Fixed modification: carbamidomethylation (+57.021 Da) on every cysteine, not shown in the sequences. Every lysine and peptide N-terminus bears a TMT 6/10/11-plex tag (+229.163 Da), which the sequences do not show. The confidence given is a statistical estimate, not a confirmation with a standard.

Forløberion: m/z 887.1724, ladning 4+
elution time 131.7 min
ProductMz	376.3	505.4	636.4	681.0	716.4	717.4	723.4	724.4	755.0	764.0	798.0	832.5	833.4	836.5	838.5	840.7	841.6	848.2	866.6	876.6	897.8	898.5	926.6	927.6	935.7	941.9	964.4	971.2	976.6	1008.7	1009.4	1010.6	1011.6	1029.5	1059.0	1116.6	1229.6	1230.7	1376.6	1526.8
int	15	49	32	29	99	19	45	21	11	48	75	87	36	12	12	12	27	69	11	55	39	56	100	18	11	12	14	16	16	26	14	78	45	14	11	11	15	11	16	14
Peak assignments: y1 376.3, y2 505.4, y3 636.4, b10++ 681.0, b11++ 716.4, y4 723.4, y4 iso1 724.4, y11++ 764.0, b12++ 798.0, y5 836.5, b13++ 841.6, y13++ 848.2, y14++ 876.6, b14++ 897.8, b15++ 926.6, y16++ 976.6, b17++ 1010.6, b18++ 1059.0, b8 1116.6, y11 1526.8
Best hit: N(deam)SMHVDMADEAYSIGPAPSQQSYLSMEK
Probability: 85%
Could also be: -
Monoisotopic mass: 3544.6566 Da
Precursor error: +1.1 ppm
Backbone bonds with an ion: 14 of 27
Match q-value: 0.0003
Precursor neutral mass: 3544.660 Da
Residues the ladder does not order: N1-A8, D9-E10, P16-A17, S19-Y23

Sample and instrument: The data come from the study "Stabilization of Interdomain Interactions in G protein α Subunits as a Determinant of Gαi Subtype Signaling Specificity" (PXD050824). The material is from Homo sapiens. The peptides come from proteins digested with trypsin. Setup: Orbitrap Fusion, CID. The fragment scans are low resolution (about ±0.5 m/z).